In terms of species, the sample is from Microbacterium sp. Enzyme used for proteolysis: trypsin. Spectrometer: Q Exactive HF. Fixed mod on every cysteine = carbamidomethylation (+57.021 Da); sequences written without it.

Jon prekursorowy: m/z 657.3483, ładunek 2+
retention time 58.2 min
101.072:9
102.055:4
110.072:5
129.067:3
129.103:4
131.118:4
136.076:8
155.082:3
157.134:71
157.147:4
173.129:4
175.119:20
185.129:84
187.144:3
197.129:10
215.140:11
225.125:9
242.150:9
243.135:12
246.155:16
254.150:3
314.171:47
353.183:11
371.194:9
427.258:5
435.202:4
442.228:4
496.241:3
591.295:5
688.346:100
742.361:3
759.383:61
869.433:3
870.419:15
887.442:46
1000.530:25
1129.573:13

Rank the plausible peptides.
{"ALELQAPGVMQ(+0.98)R": "secure, 98%"}

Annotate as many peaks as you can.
{"imm(Q)": 101.072, "imm(E)": 102.055, "internal PG": 155.082, "a2": 157.134, "y1": 175.119, "b2": 185.129, "internal LE-28": 215.140, "internal LE-18": 225.125, "internal LQ": 242.150, "internal LE": 243.135, "internal PGV": 254.150, "b3": 314.171, "internal ELQ-18": 353.183, "internal ELQ": 371.194, "b4": 427.258, "y3": 435.202, "internal ELQA": 442.228, "y5": 591.295, "y6": 688.346, "y7-17": 742.361, "y7": 759.383, "y8-17": 870.419, "y8": 887.442, "y9": 1000.530, "y10": 1129.573}